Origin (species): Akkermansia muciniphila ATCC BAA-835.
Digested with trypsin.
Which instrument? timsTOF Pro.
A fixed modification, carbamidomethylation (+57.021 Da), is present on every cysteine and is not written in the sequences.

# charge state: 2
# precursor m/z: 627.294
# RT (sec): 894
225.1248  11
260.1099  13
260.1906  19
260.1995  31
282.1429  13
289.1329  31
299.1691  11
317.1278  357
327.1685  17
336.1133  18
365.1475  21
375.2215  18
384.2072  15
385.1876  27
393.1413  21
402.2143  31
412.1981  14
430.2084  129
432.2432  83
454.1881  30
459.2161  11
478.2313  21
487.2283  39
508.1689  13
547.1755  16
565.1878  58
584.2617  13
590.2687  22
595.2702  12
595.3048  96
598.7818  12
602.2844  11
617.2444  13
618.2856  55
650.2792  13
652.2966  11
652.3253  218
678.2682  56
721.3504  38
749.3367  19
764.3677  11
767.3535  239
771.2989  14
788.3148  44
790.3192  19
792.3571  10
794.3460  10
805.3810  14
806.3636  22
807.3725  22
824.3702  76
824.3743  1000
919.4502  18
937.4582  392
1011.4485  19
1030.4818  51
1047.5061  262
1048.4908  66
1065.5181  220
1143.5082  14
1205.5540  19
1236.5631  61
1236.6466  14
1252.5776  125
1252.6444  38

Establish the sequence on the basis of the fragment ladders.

Precursor m/z = 627.294, charge = 2+, neutral mass = 1252.573 Da.

y-ion ladder, read starting at the C-terminus, from H2O plus a proton (19.018):
y2 260.1995: +241.1817 = tentatively K + L/I, order unknown
y3 375.2215: +115.0220 = D
y4 432.2432: +57.0217 = G
y5 595.3048: +163.0616 = Y
y6 652.3253: +57.0205 = G
y7 767.3535: +115.0282 = a mass that would fit D
y8 824.3743: +57.0208 = G
y9 937.4582: +113.0839 = L/I
y10 1065.5181: +128.0599 = Q
Between the last y ion and the whole peptide (MH+): 188.06 = tentatively G + M, or S + T, order unknown

The b series is read from the N-terminus and starts from a proton (1.007):
b(n) 317.1278: +316.1205 = tentatively C(+57.02) + R, order unknown
b(n) 430.2084: +113.0806 = L/I
b(n) 487.2283: +57.0199 = G

Reading, N- to C-terminus: <gap 188.06>QLG<gap 115.0282>GYGD<gap 241.1817> (unresolved stretches are given as masses). L is written for L/I.

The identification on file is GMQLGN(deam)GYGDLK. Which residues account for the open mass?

- GM: calculated 188.062, observed 188.06
- N(deam): calculated 115.027, observed 115.0282
- LK: calculated 241.179, observed 241.1817
Peptide mass: 1252.576 Da (calculated).

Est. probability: 99%
Annotated peaks:
  260.1995 y2
  289.1329 a3
  299.1691 internal QLG
  317.1278 b3
  375.2215 y3
  393.1413 internal GN(deam)GY
  402.2143 a4
  412.1981 b4-18
  430.2084 b4
  432.2432 y4
  487.2283 b5
  590.2687 y11-17^2+
  595.3048 y5
  598.7818 y11^2+
  618.2856 precursor-18^2+
  652.3253 y6
  749.3367 y7-18
  767.3535 y7
  806.3636 y8-18
  807.3725 y8-18 13C
  824.3743 y8
  919.4502 y9-18
  937.4582 y9
  1047.5061 y10-18
  1048.4908 y10-17
  1065.5181 y10